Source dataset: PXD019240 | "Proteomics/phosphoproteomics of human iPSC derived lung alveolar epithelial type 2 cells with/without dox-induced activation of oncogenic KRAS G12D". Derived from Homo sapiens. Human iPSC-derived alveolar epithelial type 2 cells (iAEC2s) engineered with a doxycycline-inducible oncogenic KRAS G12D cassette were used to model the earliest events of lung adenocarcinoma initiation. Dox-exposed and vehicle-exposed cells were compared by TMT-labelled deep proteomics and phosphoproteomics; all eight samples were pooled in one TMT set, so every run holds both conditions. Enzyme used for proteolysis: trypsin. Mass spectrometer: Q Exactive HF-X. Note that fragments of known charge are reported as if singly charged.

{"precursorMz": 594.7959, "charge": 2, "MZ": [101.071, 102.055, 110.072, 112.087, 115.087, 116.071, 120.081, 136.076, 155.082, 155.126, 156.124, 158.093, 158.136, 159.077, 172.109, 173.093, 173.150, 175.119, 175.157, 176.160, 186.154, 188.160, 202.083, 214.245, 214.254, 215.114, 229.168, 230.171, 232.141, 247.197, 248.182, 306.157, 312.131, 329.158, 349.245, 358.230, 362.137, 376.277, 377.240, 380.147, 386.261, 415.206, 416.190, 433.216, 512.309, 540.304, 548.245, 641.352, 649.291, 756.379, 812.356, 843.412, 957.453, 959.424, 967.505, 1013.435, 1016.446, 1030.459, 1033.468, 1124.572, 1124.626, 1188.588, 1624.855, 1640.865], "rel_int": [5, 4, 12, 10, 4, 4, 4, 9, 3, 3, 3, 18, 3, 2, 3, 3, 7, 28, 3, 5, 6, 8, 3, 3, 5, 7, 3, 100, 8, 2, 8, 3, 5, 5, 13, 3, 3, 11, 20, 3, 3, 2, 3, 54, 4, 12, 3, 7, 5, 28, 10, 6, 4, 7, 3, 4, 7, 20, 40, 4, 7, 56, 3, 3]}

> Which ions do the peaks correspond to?
175.119,y1
232.141,y2
433.216,y4
548.245,y5
649.291,y6
812.356,y7
377.240,b1
540.304,b2
641.352,b3
756.379,b4
843.412,b5
957.453,b6
158.093,y1-NH3
215.114,y2-NH3
329.158,y3-NH3
415.206,y4-H2O
416.190,y4-NH3
349.245,a1
512.309,a2
1188.588,prec
362.137,internal-YTD-H2O
380.147,internal-YTD
112.087,imm R-NH3
120.081,imm F
136.076,imm Y
230.171,whole tag

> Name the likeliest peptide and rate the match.
[TMT6plex]-FYTDSNGR
Assignment confidence: secure, 99%

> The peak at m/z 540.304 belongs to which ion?
For m/z 540.304, the assignment is b2: the first 2 residues (FY), charge 1+.

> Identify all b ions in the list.
b1, b2, b3, b4, b5 and b6.

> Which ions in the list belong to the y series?
y1, y2, y4, y5, y6 and y7.

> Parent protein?
Lysosomal alpha-mannosidase (MAN2B1, O00754), residues 743 to 750.